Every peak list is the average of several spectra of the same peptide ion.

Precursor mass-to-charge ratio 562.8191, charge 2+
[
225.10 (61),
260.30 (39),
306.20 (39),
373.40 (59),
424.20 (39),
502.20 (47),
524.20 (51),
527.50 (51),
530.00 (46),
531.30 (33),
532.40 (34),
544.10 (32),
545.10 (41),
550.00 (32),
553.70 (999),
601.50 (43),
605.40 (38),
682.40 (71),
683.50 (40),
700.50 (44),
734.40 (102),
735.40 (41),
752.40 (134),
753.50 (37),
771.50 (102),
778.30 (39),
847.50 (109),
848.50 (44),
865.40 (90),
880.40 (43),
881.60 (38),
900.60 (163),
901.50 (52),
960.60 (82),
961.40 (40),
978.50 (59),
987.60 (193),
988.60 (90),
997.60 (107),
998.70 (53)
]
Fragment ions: y2 260.30; y3 373.40; y4 502.20; y5 601.50; y6 700.50; y7 771.50; y8 900.60; y9 987.60; b2 225.10; b5 524.20; b7 752.40; b8 865.40; b9 978.50; y6-H2O 682.40; b6-H2O 605.40; b7-H2O 734.40; b8-H2O 847.50; b9-H2O 960.60; p-H2O++ 553.70; b7-H2O M+1 735.40; b8-H2O M+1 848.50; y8 M+1 901.50; b9-H2O M+1 961.40; y9 M+1 988.60
Leading candidate: HSEAVVEILK (prob. 99%)
Theoretical neutral mass: 1123.6237 Da | Matched intensity: 80% | Bonds covered: 9 of 9 | Protein: Ceramide very long chain fatty acid hydroxylase scs7 (scs7, O13846) | Position in protein: 54-63

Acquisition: Source organism: Schizosaccharomyces pombe. Ion dissociation was performed by CID. Fragments were measured at unit resolution, so match them within 0.5 m/z.